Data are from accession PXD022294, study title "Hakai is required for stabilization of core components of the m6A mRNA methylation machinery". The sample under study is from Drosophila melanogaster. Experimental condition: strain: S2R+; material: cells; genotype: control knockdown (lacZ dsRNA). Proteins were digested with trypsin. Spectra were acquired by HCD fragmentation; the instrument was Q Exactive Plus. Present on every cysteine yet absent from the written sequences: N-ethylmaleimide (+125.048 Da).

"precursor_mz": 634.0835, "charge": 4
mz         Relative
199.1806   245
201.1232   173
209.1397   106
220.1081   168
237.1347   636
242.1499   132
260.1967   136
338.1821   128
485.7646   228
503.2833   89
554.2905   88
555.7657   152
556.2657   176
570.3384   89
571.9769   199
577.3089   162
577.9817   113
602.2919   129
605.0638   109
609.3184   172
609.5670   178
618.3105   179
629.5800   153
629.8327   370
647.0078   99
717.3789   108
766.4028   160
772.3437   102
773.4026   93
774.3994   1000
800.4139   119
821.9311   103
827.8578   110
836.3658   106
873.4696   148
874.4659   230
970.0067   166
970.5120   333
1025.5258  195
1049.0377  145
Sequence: VHTVGTPEIKEKDEPVGVDNEIK
ID confidence: 0.99
PTMs: none
Chemical formula: C110H181N29O39
Error: -0.9 ppm
Share of listed intensity explained: 70%
Cleavages seen: 13 of 22
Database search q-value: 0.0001
Protein: Protein slender lobes (sle, Q8INM3)
Protein positions: 325-347
Species: Drosophila melanogaster
Measured neutral mass: 2532.305 Da
Marked peaks: [(201.1232, "internal-TV"), (209.1397, "a2"), (237.1347, "b2"), (260.1967, "y2"), (338.1821, "b3"), (485.7646, "y9(2+)"), (503.2833, "y4"), (554.2905, "b15(3+)"), (577.3089, "b6-H2O"), (609.3184, "y22(4+)"), (609.5670, "y22(4+) M+1"), (618.3105, "y5"), (629.5800, "precursor-H2O(4+)"), (629.8327, "precursor-NH3(4+)"), (647.0078, "y17(3+)"), (717.3789, "y6"), (766.4028, "y21(3+)"), (773.4026, "b14-H2O(2+)"), (774.3994, "y7"), (800.4139, "y14(2+)"), (821.9311, "b15-H2O(2+)"), (873.4696, "y8"), (970.0067, "y17(2+)"), (970.5120, "y17(2+) M+1"), (1049.0377, "y19(2+)")]